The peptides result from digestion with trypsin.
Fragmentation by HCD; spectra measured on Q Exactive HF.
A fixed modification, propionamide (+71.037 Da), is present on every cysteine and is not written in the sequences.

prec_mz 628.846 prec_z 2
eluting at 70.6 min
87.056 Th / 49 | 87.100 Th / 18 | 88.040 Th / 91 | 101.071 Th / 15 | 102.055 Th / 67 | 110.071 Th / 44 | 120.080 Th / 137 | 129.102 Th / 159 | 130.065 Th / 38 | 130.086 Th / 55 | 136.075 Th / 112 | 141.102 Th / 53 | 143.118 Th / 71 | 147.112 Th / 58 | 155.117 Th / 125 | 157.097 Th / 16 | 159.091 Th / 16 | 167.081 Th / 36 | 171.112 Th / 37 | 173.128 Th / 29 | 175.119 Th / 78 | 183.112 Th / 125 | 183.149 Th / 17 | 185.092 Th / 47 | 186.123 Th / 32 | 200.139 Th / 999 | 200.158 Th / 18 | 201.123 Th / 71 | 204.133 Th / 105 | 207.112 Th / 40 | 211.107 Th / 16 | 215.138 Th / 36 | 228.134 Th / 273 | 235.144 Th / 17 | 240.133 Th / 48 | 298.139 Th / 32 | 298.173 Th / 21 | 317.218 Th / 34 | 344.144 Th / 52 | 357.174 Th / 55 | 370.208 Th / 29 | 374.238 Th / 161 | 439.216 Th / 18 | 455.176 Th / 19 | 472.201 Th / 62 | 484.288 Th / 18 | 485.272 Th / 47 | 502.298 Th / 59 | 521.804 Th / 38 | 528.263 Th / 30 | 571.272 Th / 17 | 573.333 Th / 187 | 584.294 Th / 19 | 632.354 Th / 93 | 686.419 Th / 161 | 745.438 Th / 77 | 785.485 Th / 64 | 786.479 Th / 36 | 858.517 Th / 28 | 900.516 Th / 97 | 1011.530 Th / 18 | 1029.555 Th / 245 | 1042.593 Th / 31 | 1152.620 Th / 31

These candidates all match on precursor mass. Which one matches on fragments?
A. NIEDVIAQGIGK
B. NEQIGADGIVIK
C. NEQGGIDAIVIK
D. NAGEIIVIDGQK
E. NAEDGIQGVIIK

Option A, NIEDVIAQGIGK.

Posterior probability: 0.99
Matched peaks:
- a1, 87.056
- imm D, 88.040
- imm Q, 101.071
- imm E, 102.055
- y1-H2O, 129.102
- y1-NH3, 130.086
- int. GI-CO, 143.118
- y1, 147.112
- int. GI, 171.112
- y2-H2O, 186.123
- a2, 200.139
- y2, 204.133
- b2-NH3, 211.107
- b2, 228.134
- y3, 317.218
- int. EDV, 344.144
- b3, 357.174
- int. IAQG, 370.208
- y4, 374.238
- b4-NH3, 455.176
- b4, 472.201
- y5-NH3, 485.272
- y5, 502.298
- b5, 571.272
- y6, 573.333
- y7, 686.419
- y8, 785.485
- y9, 900.516
- y10, 1029.555